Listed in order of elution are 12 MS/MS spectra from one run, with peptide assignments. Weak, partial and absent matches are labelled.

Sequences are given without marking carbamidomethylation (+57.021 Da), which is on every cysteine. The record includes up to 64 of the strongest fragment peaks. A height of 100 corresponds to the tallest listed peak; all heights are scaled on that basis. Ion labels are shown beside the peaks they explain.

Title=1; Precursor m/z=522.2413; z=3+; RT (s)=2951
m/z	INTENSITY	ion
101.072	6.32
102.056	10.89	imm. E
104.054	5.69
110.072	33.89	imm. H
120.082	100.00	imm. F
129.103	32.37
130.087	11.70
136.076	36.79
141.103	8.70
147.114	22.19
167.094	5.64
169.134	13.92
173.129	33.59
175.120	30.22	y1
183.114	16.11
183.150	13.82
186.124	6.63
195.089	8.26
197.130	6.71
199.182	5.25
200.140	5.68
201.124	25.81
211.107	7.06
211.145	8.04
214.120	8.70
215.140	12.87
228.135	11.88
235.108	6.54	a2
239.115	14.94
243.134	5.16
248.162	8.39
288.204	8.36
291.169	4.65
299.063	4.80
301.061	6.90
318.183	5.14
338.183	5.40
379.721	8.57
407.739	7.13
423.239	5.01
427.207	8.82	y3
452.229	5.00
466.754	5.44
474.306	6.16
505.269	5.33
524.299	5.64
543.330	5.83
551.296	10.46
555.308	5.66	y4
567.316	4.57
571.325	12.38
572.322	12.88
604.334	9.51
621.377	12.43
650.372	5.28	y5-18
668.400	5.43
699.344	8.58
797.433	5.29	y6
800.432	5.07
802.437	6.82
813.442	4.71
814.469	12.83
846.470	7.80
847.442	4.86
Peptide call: FDDENFELKHDR
Match confidence: 0.50
Not ruled out: none
Apparently also in the isolation window: THVNVVVIGHVDSGK (3+, m/z 520.96): y1 147.114, b2 239.115, y3 291.169, b3 338.183, b4 452.229, b5 551.296, y7 699.344

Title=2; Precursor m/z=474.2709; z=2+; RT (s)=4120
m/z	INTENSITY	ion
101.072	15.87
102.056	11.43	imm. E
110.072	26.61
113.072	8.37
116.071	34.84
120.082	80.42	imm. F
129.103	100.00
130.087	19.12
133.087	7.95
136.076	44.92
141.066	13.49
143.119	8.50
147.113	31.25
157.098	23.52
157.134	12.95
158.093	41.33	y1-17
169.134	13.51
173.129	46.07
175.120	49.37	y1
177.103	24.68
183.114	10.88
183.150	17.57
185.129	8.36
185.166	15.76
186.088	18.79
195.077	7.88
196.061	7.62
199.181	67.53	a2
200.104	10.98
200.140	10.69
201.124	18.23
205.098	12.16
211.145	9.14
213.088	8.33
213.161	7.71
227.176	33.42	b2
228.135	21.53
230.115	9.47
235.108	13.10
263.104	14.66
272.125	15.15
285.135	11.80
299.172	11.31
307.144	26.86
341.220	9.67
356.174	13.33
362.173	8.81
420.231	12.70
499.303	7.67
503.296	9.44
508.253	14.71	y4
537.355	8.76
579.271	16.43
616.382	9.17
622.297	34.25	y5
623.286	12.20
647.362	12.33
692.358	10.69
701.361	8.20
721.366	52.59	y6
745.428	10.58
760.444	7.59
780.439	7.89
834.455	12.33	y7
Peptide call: LLVNGFER
Match confidence: 0.85
Not ruled out: none

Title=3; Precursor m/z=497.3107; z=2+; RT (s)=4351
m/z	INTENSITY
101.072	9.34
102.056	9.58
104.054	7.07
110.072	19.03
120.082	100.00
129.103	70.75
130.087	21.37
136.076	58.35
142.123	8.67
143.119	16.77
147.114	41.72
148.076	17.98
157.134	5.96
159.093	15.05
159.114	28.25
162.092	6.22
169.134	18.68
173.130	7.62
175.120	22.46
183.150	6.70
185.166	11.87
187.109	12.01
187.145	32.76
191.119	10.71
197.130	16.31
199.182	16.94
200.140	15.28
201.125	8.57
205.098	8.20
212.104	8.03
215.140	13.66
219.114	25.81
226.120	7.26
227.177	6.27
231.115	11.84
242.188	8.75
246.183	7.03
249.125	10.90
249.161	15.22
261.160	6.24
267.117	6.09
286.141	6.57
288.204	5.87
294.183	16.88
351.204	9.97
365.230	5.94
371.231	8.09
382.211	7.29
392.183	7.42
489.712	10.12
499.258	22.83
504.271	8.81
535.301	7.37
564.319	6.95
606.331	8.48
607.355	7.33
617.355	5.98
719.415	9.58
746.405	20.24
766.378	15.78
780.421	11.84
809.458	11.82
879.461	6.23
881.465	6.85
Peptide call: unassigned

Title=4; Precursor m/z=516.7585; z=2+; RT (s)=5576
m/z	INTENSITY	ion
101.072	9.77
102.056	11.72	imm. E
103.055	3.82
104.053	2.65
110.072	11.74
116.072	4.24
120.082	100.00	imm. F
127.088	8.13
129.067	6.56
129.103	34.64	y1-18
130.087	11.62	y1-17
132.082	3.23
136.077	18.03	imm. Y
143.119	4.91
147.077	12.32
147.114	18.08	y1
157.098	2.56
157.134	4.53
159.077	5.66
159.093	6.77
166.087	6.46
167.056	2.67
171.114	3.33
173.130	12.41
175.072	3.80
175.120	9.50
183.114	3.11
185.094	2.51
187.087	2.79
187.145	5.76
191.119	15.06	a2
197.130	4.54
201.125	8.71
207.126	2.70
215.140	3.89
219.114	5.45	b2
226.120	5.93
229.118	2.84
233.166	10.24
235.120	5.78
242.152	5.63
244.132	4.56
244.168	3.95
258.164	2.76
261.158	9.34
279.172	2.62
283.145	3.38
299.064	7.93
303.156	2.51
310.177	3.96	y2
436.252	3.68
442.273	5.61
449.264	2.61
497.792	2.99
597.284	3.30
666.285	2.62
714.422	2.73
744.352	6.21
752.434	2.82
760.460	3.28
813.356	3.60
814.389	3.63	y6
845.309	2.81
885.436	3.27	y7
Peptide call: FAELDFYK
Match confidence: 0.45
Not ruled out: none

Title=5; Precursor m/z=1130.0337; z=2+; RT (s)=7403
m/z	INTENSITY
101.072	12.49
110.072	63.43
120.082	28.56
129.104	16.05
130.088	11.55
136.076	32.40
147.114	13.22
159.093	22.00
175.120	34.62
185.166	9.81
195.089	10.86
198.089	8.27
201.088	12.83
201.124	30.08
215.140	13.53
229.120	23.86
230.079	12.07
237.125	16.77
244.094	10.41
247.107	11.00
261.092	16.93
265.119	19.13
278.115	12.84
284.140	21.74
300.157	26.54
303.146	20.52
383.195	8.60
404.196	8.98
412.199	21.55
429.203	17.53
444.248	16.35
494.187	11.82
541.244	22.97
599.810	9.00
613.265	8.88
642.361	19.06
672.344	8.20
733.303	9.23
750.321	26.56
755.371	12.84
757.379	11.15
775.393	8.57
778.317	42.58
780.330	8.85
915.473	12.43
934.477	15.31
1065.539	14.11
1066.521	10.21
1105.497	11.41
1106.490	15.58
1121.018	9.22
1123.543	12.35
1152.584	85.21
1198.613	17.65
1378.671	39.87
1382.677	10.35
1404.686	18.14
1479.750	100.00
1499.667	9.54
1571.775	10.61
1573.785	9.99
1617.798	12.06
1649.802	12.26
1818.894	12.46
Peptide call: unassigned

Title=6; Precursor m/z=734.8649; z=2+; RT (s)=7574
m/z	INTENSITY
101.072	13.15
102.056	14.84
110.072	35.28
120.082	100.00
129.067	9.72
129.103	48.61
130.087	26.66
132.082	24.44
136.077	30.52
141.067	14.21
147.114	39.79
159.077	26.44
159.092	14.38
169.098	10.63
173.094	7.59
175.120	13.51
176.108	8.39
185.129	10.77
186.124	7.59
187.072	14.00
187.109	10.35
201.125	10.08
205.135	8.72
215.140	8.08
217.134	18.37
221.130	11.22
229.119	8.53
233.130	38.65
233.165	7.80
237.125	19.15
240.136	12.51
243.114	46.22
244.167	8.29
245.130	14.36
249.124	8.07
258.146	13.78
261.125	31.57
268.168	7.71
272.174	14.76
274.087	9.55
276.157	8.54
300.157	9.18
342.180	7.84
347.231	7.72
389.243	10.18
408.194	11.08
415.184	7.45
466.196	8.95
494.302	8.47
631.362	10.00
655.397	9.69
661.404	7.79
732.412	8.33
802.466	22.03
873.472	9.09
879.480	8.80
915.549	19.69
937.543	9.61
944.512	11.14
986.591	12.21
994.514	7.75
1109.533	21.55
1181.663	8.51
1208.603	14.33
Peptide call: not identified

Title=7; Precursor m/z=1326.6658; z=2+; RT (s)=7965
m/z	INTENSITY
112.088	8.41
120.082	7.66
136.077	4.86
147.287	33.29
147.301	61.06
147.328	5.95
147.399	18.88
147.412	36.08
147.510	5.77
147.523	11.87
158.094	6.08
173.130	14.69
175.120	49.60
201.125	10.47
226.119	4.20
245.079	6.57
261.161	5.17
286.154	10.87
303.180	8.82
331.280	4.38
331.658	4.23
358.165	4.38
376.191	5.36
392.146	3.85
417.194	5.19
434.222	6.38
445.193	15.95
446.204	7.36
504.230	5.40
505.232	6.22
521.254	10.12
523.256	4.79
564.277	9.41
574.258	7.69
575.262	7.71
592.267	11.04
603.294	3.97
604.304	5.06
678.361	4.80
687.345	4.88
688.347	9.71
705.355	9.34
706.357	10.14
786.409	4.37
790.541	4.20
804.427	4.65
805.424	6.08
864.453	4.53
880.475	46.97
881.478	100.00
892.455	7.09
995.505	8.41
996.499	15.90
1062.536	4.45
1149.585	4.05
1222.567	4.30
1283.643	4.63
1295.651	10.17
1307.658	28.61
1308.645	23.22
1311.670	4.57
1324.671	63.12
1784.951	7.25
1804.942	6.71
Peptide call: unknown

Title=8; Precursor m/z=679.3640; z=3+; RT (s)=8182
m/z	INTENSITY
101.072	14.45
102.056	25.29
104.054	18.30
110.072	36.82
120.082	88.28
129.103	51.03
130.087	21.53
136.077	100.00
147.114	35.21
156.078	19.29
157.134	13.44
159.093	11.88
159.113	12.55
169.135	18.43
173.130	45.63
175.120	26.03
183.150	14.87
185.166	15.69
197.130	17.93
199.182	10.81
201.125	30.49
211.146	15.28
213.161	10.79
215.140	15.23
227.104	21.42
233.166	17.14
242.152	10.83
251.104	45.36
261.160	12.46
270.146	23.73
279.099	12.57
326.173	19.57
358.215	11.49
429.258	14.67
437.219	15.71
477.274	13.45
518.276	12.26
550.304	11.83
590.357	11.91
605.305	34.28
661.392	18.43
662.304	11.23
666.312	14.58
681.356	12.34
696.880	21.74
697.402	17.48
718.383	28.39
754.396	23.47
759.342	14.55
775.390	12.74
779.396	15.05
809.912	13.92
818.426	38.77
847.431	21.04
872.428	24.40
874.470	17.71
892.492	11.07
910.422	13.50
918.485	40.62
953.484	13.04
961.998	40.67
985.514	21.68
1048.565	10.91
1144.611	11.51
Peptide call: not identified

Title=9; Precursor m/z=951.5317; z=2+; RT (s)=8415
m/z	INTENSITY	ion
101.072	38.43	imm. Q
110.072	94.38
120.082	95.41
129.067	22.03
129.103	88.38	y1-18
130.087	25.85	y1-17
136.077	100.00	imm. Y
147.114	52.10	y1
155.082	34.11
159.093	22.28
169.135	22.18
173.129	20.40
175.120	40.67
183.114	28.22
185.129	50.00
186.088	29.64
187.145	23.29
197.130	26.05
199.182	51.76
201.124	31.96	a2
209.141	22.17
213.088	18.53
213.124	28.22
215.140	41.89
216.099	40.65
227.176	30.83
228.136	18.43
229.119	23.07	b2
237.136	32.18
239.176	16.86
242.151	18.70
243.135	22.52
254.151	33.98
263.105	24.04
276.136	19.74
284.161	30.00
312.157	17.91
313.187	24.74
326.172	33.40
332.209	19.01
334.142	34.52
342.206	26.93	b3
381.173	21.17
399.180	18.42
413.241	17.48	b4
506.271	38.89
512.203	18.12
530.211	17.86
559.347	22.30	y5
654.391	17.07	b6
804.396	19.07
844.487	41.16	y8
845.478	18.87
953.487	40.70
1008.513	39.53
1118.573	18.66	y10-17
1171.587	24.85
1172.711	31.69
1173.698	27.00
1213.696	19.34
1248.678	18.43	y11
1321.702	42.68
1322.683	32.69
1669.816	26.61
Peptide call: LDIAQLIQYPSTPITTK
Match confidence: 0.75
Not ruled out: none

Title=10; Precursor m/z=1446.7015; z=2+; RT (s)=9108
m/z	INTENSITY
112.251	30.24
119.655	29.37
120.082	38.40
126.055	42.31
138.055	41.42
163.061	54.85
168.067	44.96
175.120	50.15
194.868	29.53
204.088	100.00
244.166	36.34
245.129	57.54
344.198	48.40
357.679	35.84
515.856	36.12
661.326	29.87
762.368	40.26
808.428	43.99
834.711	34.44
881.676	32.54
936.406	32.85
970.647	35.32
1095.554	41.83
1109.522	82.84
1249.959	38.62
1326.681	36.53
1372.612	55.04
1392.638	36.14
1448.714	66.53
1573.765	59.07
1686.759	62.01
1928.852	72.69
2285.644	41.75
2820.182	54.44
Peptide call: no peptide assigned

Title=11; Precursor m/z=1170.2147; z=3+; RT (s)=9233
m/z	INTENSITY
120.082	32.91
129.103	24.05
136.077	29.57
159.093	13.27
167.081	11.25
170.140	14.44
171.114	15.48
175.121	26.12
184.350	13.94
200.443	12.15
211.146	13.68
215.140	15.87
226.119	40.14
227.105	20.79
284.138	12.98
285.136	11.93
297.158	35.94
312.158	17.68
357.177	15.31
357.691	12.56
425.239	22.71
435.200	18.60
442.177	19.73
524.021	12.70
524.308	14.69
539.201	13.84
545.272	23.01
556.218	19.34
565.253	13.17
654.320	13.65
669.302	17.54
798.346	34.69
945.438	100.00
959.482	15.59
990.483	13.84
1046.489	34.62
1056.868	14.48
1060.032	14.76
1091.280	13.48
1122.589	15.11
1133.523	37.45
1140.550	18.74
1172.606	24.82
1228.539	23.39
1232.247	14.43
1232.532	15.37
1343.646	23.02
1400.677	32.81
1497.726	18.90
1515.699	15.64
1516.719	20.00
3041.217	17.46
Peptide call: not identified

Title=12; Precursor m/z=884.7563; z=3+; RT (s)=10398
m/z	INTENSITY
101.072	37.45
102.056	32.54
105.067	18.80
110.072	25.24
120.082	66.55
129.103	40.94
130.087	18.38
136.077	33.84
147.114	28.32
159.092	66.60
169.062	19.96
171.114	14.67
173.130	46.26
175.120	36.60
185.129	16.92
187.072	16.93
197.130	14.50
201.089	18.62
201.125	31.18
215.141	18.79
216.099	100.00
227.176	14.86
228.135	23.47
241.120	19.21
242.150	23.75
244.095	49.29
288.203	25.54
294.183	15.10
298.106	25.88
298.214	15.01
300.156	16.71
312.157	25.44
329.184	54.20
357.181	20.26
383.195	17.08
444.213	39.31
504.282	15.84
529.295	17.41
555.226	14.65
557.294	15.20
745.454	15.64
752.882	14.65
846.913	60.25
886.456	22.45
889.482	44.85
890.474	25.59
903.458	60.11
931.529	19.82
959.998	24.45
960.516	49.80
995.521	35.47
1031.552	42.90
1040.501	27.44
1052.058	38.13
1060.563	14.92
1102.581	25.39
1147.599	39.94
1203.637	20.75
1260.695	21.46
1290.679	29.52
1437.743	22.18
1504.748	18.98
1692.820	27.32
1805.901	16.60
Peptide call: none found

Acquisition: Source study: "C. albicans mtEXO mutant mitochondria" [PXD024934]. Sample: Candida albicans. The sample: material: isolated mitochondria; extract: FASP trypsin digest. Proteolysis: trypsin. The spectra come from LTQ Orbitrap Elite, and fragmentation was by HCD.